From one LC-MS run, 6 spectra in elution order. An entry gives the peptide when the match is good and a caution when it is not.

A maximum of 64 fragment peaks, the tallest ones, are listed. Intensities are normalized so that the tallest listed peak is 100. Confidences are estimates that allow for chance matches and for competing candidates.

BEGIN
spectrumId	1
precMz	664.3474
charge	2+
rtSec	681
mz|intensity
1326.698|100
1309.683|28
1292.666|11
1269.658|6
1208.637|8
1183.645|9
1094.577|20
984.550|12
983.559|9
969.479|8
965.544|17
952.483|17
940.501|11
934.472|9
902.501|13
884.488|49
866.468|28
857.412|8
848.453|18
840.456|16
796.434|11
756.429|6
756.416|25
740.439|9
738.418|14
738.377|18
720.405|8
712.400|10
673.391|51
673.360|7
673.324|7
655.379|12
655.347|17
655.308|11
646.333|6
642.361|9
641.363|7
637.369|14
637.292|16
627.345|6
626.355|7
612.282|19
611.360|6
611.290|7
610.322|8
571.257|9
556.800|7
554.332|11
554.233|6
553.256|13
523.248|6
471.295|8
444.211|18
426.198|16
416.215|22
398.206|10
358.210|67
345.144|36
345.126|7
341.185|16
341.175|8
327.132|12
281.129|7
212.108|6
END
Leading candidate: GSAEVQTTT[Dehydrated]LPNK
Assignment confidence: 65%
Also possible: GSAEVQT[Dehydrated]TTLPNK (10%); GSAEVQTT[Dehydrated]TLPNK (10%)
Matched peaks (first sequence):
b4-H2O+	327.132
y3-NH3+	341.185
b4+	345.144
y3+	358.210
a5+	416.215
b5-H2O+	426.198
b5+	444.211
y4+	471.295
y5+	554.332
y10++	556.800
y6-H2O+	637.369
b7-H2O+	655.308
precursor-H2O++	655.347
y6+	655.379
b7+	673.324
y7-H2O+	738.418
y7+	756.429
b9+	857.412
y8+	884.488
b10-H2O+	952.483
y9-H2O+	965.544
y9+	983.559
y11+	1183.645

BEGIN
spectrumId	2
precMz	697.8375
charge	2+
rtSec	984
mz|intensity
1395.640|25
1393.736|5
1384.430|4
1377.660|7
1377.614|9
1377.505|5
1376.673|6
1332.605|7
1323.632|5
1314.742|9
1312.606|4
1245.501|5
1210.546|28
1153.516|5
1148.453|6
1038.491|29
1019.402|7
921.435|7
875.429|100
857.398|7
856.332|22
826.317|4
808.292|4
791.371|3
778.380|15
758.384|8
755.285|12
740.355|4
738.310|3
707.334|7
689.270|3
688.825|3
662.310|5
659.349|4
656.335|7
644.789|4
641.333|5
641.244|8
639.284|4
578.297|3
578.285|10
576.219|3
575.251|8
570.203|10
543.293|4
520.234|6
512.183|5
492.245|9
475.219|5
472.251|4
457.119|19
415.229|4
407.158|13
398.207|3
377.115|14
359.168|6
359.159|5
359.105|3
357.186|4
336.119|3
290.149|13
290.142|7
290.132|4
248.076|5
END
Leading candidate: no peptide assigned

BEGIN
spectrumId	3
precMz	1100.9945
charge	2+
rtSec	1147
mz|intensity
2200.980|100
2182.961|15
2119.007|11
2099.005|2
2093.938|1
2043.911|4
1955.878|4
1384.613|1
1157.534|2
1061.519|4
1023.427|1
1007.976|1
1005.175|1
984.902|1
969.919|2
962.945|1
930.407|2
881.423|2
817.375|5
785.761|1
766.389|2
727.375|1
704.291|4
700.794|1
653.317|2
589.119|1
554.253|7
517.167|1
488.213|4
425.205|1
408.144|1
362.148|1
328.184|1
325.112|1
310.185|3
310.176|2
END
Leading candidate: [Carbamidomethyl]-TSQNSELNNM[Oxidation]QDLVEDYK
Assignment confidence: 70%
Matched peaks:
y2+	310.176
y3+	425.205
b4+	488.213
y4+	554.253
y5+	653.317
b6+	704.291
b7+	817.375
y7+	881.423
y16-NH3++	969.919
y11+	1384.613
y16+	1955.878
precursor+	2200.980

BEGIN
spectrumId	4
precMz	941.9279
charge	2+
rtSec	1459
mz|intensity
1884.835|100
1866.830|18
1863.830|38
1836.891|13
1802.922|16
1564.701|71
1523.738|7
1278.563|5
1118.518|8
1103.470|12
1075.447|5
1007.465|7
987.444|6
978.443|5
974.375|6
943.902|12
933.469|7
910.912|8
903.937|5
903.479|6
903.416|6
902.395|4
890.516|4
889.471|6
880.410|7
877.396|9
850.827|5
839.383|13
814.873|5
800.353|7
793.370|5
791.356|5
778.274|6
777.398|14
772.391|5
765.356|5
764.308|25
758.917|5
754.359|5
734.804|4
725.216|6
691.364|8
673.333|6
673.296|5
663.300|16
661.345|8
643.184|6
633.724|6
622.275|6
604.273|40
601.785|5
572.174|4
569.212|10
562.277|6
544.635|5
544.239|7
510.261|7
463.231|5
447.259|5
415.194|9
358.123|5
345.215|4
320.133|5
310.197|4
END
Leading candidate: GFITDEQDVIC[Carbamidomethyl]PEC[Carbamidomethyl]AK isolated at M+1
Assignment confidence: 90%
Matched peaks:
y5+	604.273
b6+	663.300
y6+	764.308
b7+	791.356
y14++	839.383
y7+	877.396
b9-H2O+	987.444
b10+	1118.518
b11+	1278.563

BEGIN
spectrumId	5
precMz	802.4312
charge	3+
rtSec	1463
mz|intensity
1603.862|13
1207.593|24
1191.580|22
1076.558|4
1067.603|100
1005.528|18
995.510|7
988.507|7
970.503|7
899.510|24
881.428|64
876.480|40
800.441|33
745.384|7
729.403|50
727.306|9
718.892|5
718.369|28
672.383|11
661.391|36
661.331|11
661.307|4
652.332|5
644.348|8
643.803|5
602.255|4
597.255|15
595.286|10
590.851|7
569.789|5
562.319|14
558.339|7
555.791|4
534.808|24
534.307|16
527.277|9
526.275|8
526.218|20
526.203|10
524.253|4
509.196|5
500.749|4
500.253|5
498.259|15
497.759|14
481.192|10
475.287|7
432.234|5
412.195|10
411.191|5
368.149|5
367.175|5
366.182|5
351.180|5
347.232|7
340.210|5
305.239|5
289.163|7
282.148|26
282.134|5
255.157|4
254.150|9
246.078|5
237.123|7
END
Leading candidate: no peptide assigned

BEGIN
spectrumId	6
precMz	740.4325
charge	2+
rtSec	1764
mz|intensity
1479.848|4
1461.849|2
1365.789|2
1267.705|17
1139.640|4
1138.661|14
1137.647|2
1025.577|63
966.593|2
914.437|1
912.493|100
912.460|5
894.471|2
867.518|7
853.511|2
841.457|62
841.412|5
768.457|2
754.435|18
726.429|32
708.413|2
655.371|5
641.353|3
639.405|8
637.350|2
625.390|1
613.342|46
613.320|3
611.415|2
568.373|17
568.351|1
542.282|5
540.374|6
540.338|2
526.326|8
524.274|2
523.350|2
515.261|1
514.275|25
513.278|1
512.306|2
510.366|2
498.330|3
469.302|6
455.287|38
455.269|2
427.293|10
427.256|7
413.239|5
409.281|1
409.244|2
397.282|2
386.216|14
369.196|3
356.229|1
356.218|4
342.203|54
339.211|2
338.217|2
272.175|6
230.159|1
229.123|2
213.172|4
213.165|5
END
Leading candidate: no confident match

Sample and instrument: The peptides result from digestion with trypsin. The instrument was timsTOF Pro.